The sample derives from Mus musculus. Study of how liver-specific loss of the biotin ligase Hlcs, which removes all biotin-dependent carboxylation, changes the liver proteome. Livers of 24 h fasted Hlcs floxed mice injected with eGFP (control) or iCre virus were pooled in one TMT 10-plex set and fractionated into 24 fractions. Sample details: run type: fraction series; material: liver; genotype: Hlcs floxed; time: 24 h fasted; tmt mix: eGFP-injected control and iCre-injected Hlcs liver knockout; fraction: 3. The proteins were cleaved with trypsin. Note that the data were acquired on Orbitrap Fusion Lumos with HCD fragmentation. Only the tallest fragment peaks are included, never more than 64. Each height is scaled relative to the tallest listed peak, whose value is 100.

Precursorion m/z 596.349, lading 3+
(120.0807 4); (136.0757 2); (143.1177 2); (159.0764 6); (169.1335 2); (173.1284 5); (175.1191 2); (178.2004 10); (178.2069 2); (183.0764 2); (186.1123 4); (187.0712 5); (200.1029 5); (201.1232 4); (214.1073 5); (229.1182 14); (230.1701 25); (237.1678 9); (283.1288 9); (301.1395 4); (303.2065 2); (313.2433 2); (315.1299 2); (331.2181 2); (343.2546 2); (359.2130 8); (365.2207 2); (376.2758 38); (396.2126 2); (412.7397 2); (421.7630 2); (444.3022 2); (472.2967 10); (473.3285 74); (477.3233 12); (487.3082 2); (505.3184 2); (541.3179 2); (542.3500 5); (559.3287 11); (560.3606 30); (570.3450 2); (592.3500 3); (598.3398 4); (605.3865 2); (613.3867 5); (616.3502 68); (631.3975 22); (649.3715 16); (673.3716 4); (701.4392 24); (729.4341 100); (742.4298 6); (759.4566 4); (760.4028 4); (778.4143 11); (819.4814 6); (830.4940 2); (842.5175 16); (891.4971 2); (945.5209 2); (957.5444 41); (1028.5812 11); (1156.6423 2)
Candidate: [TMT6plex]-EISGIIN[Deamidated]AQASPK[TMT6plex]
Estimated confidence: secure
PTMs: a TMT 6/10/11-plex tag on the N-terminus, deamidation on N7 and a TMT 6/10/11-plex tag on K13 | Molecular formula: C73[13C]8H137N17[15N]2O25 | Calculated mass: 1786.0242 Da | Share of listed intensity explained: 84% | Bond coverage: 12 of 12 | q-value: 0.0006 | Protein: 11-beta-hydroxysteroid dehydrogenase 1 (Hsd11b1, P50172) | Location: 226-238 | Species: Mus musculus | Observed mass: 1786.025 Da | Order not fixed by the main ion series: none
Marked peaks: 159.0764 -> internal-AS, 173.1284 -> internal-IS-28, 187.0712 -> internal-N[Deamidated]A, 200.1029 -> internal-AQ, 201.1232 -> internal-IS, 229.1182 -> internal-IN[Deamidated], 230.1701 -> tag ion, 237.1678 -> y2(2+), 315.1299 -> internal-N[Deamidated]AQ, 331.2181 -> a1, 359.2130 -> b1, 376.2758 -> y1, 444.3022 -> a2, 472.2967 -> b2, 473.3285 -> y2, 541.3179 -> b3-18, 542.3500 -> y3-18, 559.3287 -> b3, 560.3606 -> y3, 598.3398 -> b4-18, 613.3867 -> y4-18, 616.3502 -> b4, 631.3975 -> y4, 649.3715 -> y11-18(2+), 701.4392 -> a5, 729.4341 -> b5, 742.4298 -> y5-17, 759.4566 -> y5, 830.4940 -> y6, 842.5175 -> b6, 945.5209 -> y7, 957.5444 -> b7, 1028.5812 -> b8, 1156.6423 -> b9